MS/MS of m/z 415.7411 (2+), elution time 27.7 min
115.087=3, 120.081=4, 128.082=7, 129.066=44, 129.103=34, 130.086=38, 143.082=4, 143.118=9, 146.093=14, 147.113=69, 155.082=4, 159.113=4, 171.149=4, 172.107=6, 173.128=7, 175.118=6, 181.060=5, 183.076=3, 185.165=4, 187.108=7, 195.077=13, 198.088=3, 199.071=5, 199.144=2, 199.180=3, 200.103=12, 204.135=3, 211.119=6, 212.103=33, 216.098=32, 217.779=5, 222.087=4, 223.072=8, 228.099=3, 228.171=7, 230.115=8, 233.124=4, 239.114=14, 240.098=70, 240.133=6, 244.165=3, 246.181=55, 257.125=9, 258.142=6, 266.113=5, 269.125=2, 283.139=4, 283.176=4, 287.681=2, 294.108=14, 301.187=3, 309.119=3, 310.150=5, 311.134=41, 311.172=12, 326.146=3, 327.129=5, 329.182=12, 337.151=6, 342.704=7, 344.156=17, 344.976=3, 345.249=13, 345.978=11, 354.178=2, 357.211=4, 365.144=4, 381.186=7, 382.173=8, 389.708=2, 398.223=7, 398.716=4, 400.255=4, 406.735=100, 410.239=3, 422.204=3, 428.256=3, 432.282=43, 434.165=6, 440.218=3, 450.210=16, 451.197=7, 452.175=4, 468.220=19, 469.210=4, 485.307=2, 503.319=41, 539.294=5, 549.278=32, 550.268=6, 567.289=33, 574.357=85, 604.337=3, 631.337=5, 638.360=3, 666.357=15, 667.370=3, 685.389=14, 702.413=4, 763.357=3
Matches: {"QQAASVVK": "99%"}
Formula: C35H63N11O12; Mass error: +2.3 ppm; Backbone bonds with an ion: 7 of 7; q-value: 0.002; From protein: Adenylosuccinate lyase (ADSL, P30566); Neutral mass: 829.468 Da; Cleavage: one end was not made by the enzyme; Order not fixed by the main ion series: none
Fragment ions:
internal AA-CO 115.087
y1-H2O 129.103
y1-NH3 130.086
internal AA 143.082
y1 147.113
internal SV-CO 159.113
internal VV-CO 171.149
internal QA-CO 172.107
internal SV 187.108
internal VV 199.144
internal QA 200.103
internal AAS-H2O 212.103
y2-H2O 228.171
internal AAS 230.115
b2-H2O 239.114
b2-NH3 240.098
internal ASV-H2O 240.133
y2 246.181
b2 257.125
internal ASV 258.142
y6++ 287.681
b3-H2O 310.150
b3-NH3 311.134
internal AASV 329.182
y7-H2O++ 342.704
y3 345.249
internal ASVV 357.211
b4-H2O 381.186
b4-NH3 382.173
parent-H2O++ 406.735
y4 432.282
b5-H2O 468.220
y5-H2O 485.307
y5 503.319
b6-H2O 567.289
y6 574.357
b7-H2O 666.357
y7-NH3 685.389
y7 702.413

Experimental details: The specimen is from Homo sapiens. The sample was digested using trypsin. MS instrument: Q Exactive | fragmentation: HCD.